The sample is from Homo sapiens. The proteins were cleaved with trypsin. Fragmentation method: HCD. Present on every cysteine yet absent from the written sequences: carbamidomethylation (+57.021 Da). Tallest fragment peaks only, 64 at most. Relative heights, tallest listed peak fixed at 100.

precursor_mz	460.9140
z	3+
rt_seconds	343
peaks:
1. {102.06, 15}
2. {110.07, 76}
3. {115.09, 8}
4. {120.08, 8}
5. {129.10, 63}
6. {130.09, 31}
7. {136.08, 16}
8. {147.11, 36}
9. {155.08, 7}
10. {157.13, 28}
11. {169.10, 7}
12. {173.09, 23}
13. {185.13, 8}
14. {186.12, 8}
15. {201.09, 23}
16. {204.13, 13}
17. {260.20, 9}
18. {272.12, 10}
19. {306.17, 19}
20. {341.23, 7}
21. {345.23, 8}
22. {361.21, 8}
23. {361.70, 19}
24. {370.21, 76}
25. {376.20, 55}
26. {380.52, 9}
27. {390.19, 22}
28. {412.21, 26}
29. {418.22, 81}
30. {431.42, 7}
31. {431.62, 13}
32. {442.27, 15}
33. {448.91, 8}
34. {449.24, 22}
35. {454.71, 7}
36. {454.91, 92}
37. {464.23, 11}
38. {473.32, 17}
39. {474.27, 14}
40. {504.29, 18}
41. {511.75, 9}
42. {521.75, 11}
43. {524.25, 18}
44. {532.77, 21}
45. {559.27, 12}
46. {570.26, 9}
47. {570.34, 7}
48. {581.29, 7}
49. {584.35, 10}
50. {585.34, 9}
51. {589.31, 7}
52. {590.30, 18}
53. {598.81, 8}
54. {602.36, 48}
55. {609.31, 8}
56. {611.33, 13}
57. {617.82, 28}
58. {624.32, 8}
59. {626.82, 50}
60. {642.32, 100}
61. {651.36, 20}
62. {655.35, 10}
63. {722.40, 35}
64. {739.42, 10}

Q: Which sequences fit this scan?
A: ALREGDHERLGK, 90%

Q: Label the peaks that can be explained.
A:
| m/z | ion |
|---|---|
| 642.32 | b6 |
| 454.91 | prec-18(3+) |
| 110.07 | imm. H |
| 370.21 | y6(2+) |
| 129.10 | y1-18 |
| 602.36 | y5 |
| 147.11 | y1 |
| 722.40 | y6-17 |
| 130.09 | y1-17 |
| 157.13 | a2 |
| 617.82 | b11(2+) |
| 390.19 | b7(2+) |
| 532.77 | b9(2+) |
| 361.70 | y6-17(2+) |
| 590.30 | y10-17(2+) |
| 524.25 | b9-17(2+) |
| 473.32 | y4 |
| 102.06 | imm. E |
| 204.13 | y2 |
| 584.35 | y5-18 |
| 655.35 | y11(2+) |
| 739.42 | y6 |
| 585.34 | y5-17 |
| 511.75 | y9-18(2+) |
| 598.81 | y10(2+) |
| 185.13 | b2 |
| 361.21 | y6-18(2+) |
| 609.31 | b11-17(2+) |
| 186.12 | y2-18 |
| 341.23 | b3 |
| 589.31 | b10(2+) |
| 454.71 | b8(2+) |

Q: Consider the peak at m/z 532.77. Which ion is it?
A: It is b9(2+) at m/z 532.77: the first 9 residues (ALREGDHER), charge 2+.

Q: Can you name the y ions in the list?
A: y1, y2, y4, y5, y6, y10 and y11.